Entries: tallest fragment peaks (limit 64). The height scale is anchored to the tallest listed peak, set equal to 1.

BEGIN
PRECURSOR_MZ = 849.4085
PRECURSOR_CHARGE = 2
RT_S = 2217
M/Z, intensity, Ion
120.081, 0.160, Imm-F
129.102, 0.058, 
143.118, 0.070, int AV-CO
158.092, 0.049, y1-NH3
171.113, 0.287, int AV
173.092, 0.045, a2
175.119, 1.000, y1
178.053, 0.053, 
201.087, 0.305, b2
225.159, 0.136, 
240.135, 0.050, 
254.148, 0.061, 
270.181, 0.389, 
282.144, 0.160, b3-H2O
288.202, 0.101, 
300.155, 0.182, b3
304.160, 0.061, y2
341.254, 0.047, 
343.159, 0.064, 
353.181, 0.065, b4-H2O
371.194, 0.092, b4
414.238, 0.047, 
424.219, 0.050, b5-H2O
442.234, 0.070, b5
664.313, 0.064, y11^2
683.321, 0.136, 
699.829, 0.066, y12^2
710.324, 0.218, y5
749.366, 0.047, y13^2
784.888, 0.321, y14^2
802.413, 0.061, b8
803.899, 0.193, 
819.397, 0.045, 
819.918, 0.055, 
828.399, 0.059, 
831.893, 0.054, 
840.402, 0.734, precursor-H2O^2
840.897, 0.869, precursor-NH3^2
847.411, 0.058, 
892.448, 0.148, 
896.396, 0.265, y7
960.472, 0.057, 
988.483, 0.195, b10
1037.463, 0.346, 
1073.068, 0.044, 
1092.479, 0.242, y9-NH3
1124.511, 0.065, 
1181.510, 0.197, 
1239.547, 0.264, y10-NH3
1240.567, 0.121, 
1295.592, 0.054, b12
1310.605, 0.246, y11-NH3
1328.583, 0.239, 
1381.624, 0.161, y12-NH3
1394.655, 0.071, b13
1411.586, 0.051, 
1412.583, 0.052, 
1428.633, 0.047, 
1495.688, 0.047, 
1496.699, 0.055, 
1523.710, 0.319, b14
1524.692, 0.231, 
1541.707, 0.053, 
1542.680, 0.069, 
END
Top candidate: EAVAAFGRGEC(cam)FVER
Confidence in the match: secure
Modifications: carbamidomethylation on C11
Chemical formula: C73H112N22O23S
Precursor mass error: +1.9 ppm
Explained intensity: 66%
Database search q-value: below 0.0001
Taxon: Frankia alni
Measured neutral mass: 1696.802 Da

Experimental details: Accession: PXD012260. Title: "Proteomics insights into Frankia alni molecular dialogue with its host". This sample is of Frankia alni ACN14a origin. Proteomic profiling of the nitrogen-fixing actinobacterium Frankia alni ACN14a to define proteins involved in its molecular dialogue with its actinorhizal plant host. Sample details: strain: ACN14a. Proteins were digested with trypsin. Acquisition instrument: Q Exactive.